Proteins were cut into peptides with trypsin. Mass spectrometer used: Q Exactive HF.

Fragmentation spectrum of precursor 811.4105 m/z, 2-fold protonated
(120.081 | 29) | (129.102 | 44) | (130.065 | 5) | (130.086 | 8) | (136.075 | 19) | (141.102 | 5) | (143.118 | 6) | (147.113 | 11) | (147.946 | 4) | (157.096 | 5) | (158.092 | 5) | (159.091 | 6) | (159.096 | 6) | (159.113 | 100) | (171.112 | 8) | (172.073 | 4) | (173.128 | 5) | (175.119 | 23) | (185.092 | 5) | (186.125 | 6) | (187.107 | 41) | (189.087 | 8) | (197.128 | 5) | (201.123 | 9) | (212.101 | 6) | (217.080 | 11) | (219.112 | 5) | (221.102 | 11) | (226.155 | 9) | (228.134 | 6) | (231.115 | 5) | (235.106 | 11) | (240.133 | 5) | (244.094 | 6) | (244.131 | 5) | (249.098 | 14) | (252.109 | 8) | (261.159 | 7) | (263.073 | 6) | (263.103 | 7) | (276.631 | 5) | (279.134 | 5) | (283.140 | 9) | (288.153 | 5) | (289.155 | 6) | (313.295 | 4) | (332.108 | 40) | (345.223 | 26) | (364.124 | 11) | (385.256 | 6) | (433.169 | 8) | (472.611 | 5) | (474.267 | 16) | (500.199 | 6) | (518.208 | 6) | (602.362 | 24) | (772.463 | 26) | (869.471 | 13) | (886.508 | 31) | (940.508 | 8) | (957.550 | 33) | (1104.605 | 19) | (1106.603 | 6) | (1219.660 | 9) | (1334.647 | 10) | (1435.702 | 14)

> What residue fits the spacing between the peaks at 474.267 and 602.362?
That is a gap of 128.095, so it matches lysine (K) (residue mass 128.095).

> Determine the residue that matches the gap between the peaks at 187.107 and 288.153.
The step is 101.046; threonine (T) has residue mass 101.048 and matches it.

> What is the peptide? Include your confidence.
SVTDDFANGIKEGLR, 0.99

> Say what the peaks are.
159.113 a2
187.107 b2
332.108 int TDD
957.550 y9
886.508 y8
120.081 imm. F
345.223 y3
772.463 y7
602.362 y5
175.119 y1
1104.605 y10
474.267 y4
1435.702 y13
869.471 y8-NH3
217.080 int TD
235.106 int DF-CO
1334.647 b13
201.123 int VT
1219.660 y11
171.112 int GI
940.508 y9-NH3
189.087 int TD-CO
263.103 int DF
500.199 b5-H2O
518.208 b5
143.118 int GI-CO
219.112 int FA
288.153 b3
173.128 int VT-CO
158.092 y1-NH3

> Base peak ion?
m/z 159.113 is assigned as a2, that is, the first 2 residues (SV), charge 1+, minus CO.

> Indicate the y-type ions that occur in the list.
y1, y3, y4, y5, y7, y8, y9, y10, y11 and y13.